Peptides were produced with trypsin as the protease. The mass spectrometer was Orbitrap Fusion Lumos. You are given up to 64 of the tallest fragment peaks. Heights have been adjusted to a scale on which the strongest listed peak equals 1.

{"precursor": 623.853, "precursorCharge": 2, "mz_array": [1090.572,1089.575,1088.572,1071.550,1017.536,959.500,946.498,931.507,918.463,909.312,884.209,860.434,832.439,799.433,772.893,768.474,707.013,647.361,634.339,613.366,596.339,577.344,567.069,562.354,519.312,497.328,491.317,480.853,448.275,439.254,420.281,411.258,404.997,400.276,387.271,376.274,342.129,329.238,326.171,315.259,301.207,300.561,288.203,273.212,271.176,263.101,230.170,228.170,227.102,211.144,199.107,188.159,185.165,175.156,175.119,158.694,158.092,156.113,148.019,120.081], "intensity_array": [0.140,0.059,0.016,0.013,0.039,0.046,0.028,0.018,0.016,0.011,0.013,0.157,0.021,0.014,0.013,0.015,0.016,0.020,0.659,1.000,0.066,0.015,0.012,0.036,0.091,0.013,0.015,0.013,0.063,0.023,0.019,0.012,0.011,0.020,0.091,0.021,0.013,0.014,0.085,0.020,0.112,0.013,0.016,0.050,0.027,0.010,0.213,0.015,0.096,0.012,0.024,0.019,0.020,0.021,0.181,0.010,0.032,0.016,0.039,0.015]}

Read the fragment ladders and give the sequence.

Precursor m/z = 623.853, charge = 2+, neutral mass = 1245.691 Da.

Stepping through the y ions from the C-terminus, beginning from water plus a proton (19.018):
y1 175.119: +156.101 = R
y2 288.203: +113.084 = L/I
y3 387.271: +99.068 = V
y5 613.366: +226.095 = possibly E + P (order not shown)
y? 799.433: +186.067 = possibly W, or A + D, or E + G (order not shown)
y? 946.498: +147.065 = F
From the final y ion to the whole peptide (MH+): 300.20 = A with the terminal +229.16

b series (read from the N-terminus; start 1.007, a proton):
b1 301.207: +300.200 = A with the terminal +229.16
b2 448.275: +147.068 = F
b3 519.312: +71.037 = A
b4 634.339: +115.027 = D
b6 860.434: +226.095 = possibly E + P (order not shown)
b7 959.500: +99.066 = V
End of the b ladder to MH+ - H2O: 269.19 = possibly L/I + R (order not shown)

Putting the steps together: (tmt)-AFAD<226.095>VLR. This is not a full sequence. Mass does not tell L from I, so L stands for either.

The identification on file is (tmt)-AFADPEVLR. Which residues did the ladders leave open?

PE weighs 226.095, for the gap of 226.095.
The whole peptide comes to 1245.692 Da, against 1245.691 measured.

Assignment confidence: 99%
Explained peaks:
F immonium 120.08
y1-NH3 158.09
y1 175.12
int. PE-CO 199.11
int. PE 227.10
whole tag 230.17
y2-NH3 271.18
a1 273.21
y2 288.20
b1 301.21
int. PEV 326.17
int. DPE 342.13
y3 387.27
a2 420.28
int. PEVL 439.25
b2 448.28
a3 491.32
b3 519.31
y5-NH3 596.34
y5 613.37
b4 634.34
y7 799.43
a6 832.44
b6 860.43
a7 931.51
y8 946.50
b7 959.50